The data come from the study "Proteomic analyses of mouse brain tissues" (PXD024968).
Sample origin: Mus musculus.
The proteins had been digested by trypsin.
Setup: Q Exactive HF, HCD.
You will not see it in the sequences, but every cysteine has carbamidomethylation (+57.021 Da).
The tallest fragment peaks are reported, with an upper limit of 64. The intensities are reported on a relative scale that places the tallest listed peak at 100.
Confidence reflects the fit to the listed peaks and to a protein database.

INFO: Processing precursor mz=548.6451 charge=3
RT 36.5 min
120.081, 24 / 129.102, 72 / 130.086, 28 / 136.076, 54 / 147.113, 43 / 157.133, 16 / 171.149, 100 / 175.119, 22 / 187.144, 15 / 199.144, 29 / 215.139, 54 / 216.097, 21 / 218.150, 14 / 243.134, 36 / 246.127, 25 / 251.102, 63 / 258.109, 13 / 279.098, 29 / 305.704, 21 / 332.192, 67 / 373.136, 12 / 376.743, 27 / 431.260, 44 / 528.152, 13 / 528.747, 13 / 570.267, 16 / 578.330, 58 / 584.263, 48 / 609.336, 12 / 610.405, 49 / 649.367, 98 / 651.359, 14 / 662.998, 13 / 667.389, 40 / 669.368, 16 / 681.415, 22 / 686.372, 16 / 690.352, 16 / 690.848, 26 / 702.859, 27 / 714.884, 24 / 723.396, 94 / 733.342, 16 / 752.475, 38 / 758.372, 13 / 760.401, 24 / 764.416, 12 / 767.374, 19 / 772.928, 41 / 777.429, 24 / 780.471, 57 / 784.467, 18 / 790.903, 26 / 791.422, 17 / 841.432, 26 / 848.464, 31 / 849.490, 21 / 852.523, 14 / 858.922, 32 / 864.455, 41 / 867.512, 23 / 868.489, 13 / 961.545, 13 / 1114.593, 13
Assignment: VVTRGPGLSQAFVGQK
Assignment confidence: 99%
Error: -1.2 ppm
Bond coverage: 10 of 15
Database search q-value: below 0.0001
Species: Mus musculus
Assignments: 120.081 [imm(F)], 129.102 [y1-H2O], 130.086 [y1-NH3], 147.113 [y1], 171.149 [a2], 199.144 [b2], 216.097 [int. SQ], 332.192 [y3], 431.260 [y4], 578.330 [y5], 649.367 [y6], 667.389 [b7], 714.884 [y14-NH3 2+], 723.396 [y14 2+], 752.475 [a8], 760.401 [y7-NH3], 764.416 [y15-NH3 2+], 772.928 [y15 2+], 777.429 [y7], 780.471 [b8], 849.490 [b9-H2O], 864.455 [y8], 867.512 [b9], 1114.593 [y11-NH3]